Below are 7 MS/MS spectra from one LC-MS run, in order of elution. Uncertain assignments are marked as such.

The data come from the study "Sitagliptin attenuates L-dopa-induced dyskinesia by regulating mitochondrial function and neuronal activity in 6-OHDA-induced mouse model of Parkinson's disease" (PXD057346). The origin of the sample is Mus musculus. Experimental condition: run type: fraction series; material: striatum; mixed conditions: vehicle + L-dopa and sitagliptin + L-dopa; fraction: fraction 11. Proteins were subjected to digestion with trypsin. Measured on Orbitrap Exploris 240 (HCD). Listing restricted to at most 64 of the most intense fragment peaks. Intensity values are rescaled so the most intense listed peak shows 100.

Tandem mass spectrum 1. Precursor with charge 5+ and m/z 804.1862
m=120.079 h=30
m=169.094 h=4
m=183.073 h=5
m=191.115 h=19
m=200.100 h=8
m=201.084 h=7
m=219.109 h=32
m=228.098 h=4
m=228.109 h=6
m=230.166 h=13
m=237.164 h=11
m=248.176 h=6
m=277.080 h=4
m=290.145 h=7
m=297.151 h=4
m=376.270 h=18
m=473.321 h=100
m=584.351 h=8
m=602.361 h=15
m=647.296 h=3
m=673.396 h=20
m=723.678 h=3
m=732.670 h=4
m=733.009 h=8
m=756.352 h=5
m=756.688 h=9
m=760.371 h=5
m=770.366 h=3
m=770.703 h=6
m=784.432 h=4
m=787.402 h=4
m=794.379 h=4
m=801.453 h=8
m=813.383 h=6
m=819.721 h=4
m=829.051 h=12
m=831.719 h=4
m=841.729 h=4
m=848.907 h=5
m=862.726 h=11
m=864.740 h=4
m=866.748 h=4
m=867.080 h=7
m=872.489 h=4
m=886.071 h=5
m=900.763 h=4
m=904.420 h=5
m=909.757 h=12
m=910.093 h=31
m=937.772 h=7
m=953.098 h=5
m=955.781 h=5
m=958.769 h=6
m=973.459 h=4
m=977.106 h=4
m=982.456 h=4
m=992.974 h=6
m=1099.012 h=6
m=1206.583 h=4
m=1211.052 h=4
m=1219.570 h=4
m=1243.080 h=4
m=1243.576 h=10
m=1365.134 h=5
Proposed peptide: FAAPAQPEEERRPRPHDEELEIEM[Oxidation]AAEAQAEPK[TMT6plex] (prob. 0.90)
Monoisotopic mass: 4015.9537 Da; Bonds covered: 14 of 32; From protein: Microtubule-associated protein 2 (Map2, P20357); Precursor neutral mass: 4015.895 Da
Peak assignments:
y1: 376.270
y2: 473.321
y2^2+: 237.164
y3: 602.361
y4: 673.396
y5: 801.453
y6: 872.489
b2: 219.109
b3: 290.145
b17^2+: 992.974
b21^2+: 1243.080
b21^3+: 829.051
b22^3+: 866.748
b23^3+: 909.757
b24^3+: 958.769
b25^3+: 982.456
y3-H2O: 584.351
y5-NH3: 784.432
a2: 191.115
int. AP: 169.094
int. AE-H2O: 183.073
int. AQ: 200.100
int. AE: 201.084
int. EM[Oxidation]: 277.080
int. PAQ: 297.151
Imm-F: 120.079
whole tag: 230.166
b22^3+ 13C: 867.080
b23^3+ 13C: 910.093
b21^2+ 13C: 1243.576

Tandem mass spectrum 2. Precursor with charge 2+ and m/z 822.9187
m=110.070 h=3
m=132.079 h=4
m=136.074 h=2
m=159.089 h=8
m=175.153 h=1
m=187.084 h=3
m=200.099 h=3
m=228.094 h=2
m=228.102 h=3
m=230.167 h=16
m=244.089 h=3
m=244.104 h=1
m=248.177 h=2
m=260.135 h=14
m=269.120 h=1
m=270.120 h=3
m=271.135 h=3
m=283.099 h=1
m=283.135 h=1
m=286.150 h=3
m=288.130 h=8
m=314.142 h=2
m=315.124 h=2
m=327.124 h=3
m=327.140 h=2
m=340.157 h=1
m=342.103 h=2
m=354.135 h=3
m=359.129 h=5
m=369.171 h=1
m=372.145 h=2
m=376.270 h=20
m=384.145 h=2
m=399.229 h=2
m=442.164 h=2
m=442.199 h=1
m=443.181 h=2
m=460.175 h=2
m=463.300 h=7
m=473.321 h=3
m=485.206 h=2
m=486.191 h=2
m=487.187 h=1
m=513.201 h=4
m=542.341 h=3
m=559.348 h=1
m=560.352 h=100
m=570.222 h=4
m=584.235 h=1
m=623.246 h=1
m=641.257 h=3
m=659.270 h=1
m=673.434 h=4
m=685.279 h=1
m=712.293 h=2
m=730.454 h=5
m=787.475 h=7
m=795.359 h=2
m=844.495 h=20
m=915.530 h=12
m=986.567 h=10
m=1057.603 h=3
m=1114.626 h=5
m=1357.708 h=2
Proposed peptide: TWGDAGAAAGGGIPSK[TMT6plex] (prob. 0.99)
Monoisotopic mass: 1643.8470 Da; Bonds covered: 13 of 15; From protein: cAMP-dependent protein kinase type II-beta regulatory subunit (Prkar2b, P31324); Precursor neutral mass: 1643.823 Da
Peak assignments:
y1: 376.270
y2: 463.300
y3: 560.352
y4: 673.434
y5: 730.454
y6: 787.475
y7: 844.495
y8: 915.530
y9: 986.567
y10: 1057.603
y11: 1114.626
y14: 1357.708
b2: 288.130
b4: 460.175
b7: 659.270
y3-H2O: 542.341
b2-H2O: 270.120
b3-H2O: 327.140
b4-H2O: 442.164
b5-H2O: 513.201
b6-H2O: 570.222
b7-H2O: 641.257
b8-H2O: 712.293
a2: 260.135
int. AGA: 200.099
int. GDA: 244.089
int. WG: 244.104
int. AGAA: 271.135
int. DAGA: 315.124
int. WGD: 359.129
Imm-W: 159.089
whole tag: 230.167

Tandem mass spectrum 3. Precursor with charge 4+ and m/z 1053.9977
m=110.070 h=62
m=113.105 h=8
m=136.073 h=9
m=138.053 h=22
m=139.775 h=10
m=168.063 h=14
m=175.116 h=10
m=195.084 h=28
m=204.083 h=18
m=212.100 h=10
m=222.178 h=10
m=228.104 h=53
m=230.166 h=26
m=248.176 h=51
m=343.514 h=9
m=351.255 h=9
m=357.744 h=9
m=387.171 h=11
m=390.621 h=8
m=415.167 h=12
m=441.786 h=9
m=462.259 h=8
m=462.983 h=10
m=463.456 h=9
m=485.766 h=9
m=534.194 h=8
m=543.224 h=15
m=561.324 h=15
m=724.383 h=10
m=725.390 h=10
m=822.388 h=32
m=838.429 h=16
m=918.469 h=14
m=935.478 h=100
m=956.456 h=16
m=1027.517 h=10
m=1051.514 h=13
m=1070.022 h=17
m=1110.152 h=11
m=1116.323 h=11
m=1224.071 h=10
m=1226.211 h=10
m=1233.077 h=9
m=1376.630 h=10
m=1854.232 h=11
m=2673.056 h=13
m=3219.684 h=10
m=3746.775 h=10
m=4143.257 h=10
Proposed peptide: [TMT6plex]-HGGYQ[Deamidated]PSDEHK[TMT6plex]TDLNPDNLQGGDDLDPNYVLSSR (prob. 0.20); or [TMT6plex]-HGGYQPSDEHK[TMT6plex]TDLN[Deamidated]PDNLQGGDDLDPNYVLSSR (prob. 0.20); or [TMT6plex]-HGGYQPSDEHK[TMT6plex]TDLNPDNLQGGDDLDPNYVLSSR via the M+1 peak (prob. 0.05)
Precursor neutral mass: 4211.962 Da
Peak assignments (top candidate):
y1: 175.116
y4: 462.259
y5: 561.324
y6: 724.383
y7: 838.429
y8: 935.478
b13^2+: 956.456
b15^2+: 1070.022
b18^2+: 1233.077
b18^3+: 822.388
y8-NH3: 918.469
y12-NH3: 1376.630
b18-H2O^2+: 1224.071
Imm-H: 110.070
Imm-Y: 136.073
whole tag: 230.166

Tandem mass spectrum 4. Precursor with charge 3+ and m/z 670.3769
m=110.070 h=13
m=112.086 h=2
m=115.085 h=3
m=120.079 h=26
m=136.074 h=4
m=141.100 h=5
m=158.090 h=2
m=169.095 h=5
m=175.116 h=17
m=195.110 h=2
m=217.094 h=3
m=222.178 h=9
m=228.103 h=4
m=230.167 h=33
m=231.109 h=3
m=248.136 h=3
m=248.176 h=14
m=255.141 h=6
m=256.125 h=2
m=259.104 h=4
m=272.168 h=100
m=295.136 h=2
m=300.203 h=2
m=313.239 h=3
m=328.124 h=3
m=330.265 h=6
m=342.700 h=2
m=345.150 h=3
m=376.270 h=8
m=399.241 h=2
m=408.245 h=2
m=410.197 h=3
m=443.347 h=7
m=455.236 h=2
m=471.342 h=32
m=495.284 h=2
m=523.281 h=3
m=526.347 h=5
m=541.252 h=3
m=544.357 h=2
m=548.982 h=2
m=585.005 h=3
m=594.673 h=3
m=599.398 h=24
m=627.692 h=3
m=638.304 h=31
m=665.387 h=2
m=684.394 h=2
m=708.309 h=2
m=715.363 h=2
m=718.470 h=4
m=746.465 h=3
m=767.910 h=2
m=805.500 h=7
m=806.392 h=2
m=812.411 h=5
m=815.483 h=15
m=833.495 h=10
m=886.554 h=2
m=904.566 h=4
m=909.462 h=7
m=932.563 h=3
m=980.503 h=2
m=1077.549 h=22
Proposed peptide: K[TMT6plex]IQFSVPAPPSQLDPR (prob. 0.90); or [TMT6plex]-KIQFSVPAPPSQLDPR (prob. 0.10)
Monoisotopic mass: 2008.1309 Da; Bonds covered: 11 of 15; From protein: Protein phosphatase 1 regulatory subunit 1B (Ppp1r1b, Q60829); Precursor neutral mass: 2008.109 Da
Peak assignments (top candidate):
y1: 175.116
y2: 272.168
y6: 715.363
y7: 812.411
y8: 909.462
y8^2+: 455.236
y9: 980.503
y10: 1077.549
b2: 471.342
b3: 599.398
b3^2+: 300.203
b4: 746.465
b5: 833.495
b6: 932.563
y1-NH3: 158.090
y2-NH3: 255.141
b5-H2O: 815.483
b5-H2O^2+: 408.245
a1: 330.265
a2: 443.347
a4: 718.470
a5: 805.500
a6: 904.566
int. PA-CO: 141.100
int. PA: 169.095
int. PP: 195.110
int. PPSQ: 410.197
int. PPSQL: 523.281
int. PSQLD: 541.252
int. PPSQLD: 638.304
Imm-R-NH3: 112.086
Imm-F: 120.079
whole tag: 230.167

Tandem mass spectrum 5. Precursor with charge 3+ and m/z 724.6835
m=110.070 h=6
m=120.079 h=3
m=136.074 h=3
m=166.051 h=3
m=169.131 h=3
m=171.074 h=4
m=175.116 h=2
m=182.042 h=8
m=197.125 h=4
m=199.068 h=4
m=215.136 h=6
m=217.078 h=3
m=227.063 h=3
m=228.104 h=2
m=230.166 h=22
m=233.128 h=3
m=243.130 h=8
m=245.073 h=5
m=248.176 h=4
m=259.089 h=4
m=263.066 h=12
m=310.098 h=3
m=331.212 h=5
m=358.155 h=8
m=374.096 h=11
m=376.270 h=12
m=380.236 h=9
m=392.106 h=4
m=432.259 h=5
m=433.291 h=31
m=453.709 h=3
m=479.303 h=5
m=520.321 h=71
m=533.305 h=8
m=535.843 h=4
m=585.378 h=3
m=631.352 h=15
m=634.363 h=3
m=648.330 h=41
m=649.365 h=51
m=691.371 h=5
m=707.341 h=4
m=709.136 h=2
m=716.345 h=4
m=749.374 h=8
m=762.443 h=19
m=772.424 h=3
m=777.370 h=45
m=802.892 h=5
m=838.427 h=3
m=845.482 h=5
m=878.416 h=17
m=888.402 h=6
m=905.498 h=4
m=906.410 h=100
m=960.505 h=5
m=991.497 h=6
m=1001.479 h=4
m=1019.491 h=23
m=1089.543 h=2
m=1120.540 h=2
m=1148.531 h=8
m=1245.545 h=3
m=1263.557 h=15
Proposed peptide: [TMT6plex]-TTTN[Deamidated]EELEDM[Oxidation]LESGK[TMT6plex] (prob. 0.99)
Monoisotopic mass: 2171.0557 Da; Bonds covered: 14 of 14; From protein: Syntaxin-1B (Stx1b, P61264); Precursor neutral mass: 2171.029 Da
Peak assignments:
y1: 376.270
y2: 433.291
y3: 520.321
y4: 649.365
y5: 762.443
b1: 331.212
b2: 432.259
b3: 533.305
b4: 648.330
b5: 777.370
b6: 906.410
b7: 1019.491
b8: 1148.531
b9: 1263.557
y4-H2O: 631.352
y6-CH4SO: 845.482
y7-CH4SO: 960.505
y8-CH4SO: 1089.543
b6-H2O: 888.402
b7-H2O: 1001.479
b9-H2O: 1245.545
a5: 749.374
a6: 878.416
a7: 991.497
a8: 1120.540
int. TN[Deamidated]-H2O: 199.068
int. EL-CO: 215.136
int. TN[Deamidated]: 217.078
int. N[Deamidated]E-H2O: 227.063
int. EL: 243.130
int. N[Deamidated]E: 245.073
int. EE: 259.089
int. DM[Oxidation]: 263.066
int. LED: 358.155
int. EDM[Oxidation]-H2O: 374.096
int. EDM[Oxidation]: 392.106
whole tag: 230.166

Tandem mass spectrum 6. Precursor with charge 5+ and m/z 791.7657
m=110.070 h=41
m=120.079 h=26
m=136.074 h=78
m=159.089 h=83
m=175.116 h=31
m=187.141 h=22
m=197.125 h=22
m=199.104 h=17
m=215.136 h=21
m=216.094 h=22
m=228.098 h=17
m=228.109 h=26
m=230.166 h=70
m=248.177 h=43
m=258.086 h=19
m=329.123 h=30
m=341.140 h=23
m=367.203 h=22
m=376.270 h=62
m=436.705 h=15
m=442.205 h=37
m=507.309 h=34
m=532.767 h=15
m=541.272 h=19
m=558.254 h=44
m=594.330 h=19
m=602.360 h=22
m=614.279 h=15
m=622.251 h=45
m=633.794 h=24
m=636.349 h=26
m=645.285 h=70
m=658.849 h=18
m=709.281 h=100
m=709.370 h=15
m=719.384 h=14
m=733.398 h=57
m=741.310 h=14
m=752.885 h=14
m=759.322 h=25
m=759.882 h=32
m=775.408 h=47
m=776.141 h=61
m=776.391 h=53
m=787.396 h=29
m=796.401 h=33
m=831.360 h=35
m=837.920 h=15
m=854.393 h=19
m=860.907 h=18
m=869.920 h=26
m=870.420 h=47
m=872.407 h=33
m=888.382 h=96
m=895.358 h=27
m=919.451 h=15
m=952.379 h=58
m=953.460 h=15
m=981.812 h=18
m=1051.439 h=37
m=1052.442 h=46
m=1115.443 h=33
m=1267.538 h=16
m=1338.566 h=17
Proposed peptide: [TMT6plex]-DAGVK[TMT6plex]EEETSSM[Oxidation]VPQDPEDELETDDPEMK[TMT6plex] via the M+1 peak (prob. 0.80); or [TMT6plex]-DAGVK[TMT6plex]EEETSSM[Oxidation]VPQ[Deamidated]DPEDELETDDPEMK[TMT6plex] (prob. 0.10)
From protein: Calcium/calmodulin-dependent protein kinase type IV (Camk4, P08414); Precursor neutral mass: 3953.792 Da (M+1 peak)
Peak assignments (top candidate):
y1: 376.270
y2: 507.309
y3: 636.349
y4: 733.398
y4^2+: 367.203
b7^2+: 594.330
b8^2+: 658.849
b9^2+: 709.370
b10^2+: 752.885
b11^2+: 796.401
b12^2+: 869.920
b13^2+: 919.451
y12-H2O^2+: 831.360
b11-H2O^2+: 787.396
b12-H2O^2+: 860.907
whole tag: 230.166
b12^2+ 13C: 870.420

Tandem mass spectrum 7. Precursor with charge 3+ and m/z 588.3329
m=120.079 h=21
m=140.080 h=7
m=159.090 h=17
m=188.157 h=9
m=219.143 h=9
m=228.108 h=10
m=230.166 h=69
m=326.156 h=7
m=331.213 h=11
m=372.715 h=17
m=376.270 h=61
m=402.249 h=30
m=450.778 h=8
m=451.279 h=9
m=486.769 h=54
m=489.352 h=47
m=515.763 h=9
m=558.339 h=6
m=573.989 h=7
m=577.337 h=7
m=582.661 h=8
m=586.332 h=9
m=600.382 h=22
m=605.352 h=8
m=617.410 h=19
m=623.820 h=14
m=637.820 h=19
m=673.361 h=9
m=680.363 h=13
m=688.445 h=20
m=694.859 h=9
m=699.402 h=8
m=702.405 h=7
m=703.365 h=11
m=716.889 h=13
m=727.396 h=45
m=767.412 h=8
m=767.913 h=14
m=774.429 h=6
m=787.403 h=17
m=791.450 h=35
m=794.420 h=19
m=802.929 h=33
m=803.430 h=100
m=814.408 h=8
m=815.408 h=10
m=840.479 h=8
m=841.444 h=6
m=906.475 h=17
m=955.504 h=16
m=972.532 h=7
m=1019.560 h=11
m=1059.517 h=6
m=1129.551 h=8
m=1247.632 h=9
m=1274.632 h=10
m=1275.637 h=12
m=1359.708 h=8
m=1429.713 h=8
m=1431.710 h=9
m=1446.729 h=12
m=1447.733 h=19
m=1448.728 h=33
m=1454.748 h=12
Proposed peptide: [TMT6plex]-TAWRLDCAQLK[TMT6plex] (prob. 0.99)
Monoisotopic mass: 1761.9966 Da; Bonds covered: 9 of 10; From protein: 2',3'-cyclic-nucleotide 3'-phosphodiesterase (Cnp, P16330); Precursor neutral mass: 1761.977 Da
Peak assignments:
y1: 376.270
y2: 489.352
y3: 617.410
y4: 688.445
y5: 791.450
y6: 906.475
y7: 1019.560
y10^2+: 716.889
b1: 331.213
b2: 402.249
b4^2+: 372.715
b6: 972.532
b6^2+: 486.769
b9: 1274.632
b9^2+: 637.820
y3-NH3: 600.382
y5-NH3: 774.429
b4-NH3: 727.396
b5-NH3: 840.479
b6-NH3: 955.504
b8-NH3: 1129.551
Imm-W: 159.090
whole tag: 230.166
b9 13C: 1275.637